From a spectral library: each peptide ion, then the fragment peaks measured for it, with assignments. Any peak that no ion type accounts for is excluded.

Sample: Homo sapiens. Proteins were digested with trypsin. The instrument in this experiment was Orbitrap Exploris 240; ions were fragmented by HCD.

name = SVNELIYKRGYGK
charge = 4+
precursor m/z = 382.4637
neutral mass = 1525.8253
# Ion m/z;relative abundance;label
102.055;7;Imm-E
129.102;32;y1-H2O
130.086;7;y1-NH3
136.076;19;Imm-Y
147.113;11;y1
159.112;100;a2
187.107;11;b2
204.134;6;y2
216.097;10;NE-CO internal
244.093;11;NE internal
427.733;6;y7-NH3^2+
436.242;22;y7^2+
492.782;17;y8^2+
549.327;15;y9^2+
580.316;7;y5
613.838;8;y10^2+
708.409;7;y6
871.477;21;y7
Estimated confidence: secure, 99%